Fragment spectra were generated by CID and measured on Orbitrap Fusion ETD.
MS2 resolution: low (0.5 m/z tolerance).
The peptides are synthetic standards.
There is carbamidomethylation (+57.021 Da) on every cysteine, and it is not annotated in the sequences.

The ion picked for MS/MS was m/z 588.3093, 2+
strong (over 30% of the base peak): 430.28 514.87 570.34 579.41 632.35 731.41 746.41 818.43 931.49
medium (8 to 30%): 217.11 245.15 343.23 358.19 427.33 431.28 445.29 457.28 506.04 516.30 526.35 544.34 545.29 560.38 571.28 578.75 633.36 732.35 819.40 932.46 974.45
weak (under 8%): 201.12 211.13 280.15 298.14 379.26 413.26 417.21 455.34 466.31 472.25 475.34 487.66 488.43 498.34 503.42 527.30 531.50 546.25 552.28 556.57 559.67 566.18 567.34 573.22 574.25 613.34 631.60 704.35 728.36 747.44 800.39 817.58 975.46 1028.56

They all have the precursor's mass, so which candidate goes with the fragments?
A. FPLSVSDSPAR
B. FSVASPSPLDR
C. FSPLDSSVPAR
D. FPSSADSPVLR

Candidate A.

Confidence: 99%
Ion assignments:
- 217.11: a2
- 245.15: b2
- 343.23: y3
- 358.19: b3
- 413.26: y4-17
- 417.21: a4
- 427.33: b4-18
- 430.28: y4
- 431.28: y4 iso1
- 445.29: b4
- 457.28: y9-18^2
- 466.31: y9^2
- 506.04: y10-18^2
- 514.87: y10^2
- 526.35: b5-18
- 544.34: b5
- 545.29: y5
- 546.25: y5 iso1
- 579.41: precursor-18^2
- 613.34: b6-18
- 632.35: y6
- 633.36: y6 iso1
- 728.36: b7-18
- 731.41: y7
- 732.35: y7 iso1
- 746.41: b7
- 747.44: b7 iso1
- 800.39: y8-18
- 818.43: y8
- 819.40: y8 iso1
- 931.49: y9
- 932.46: y9 iso1
- 1028.56: y10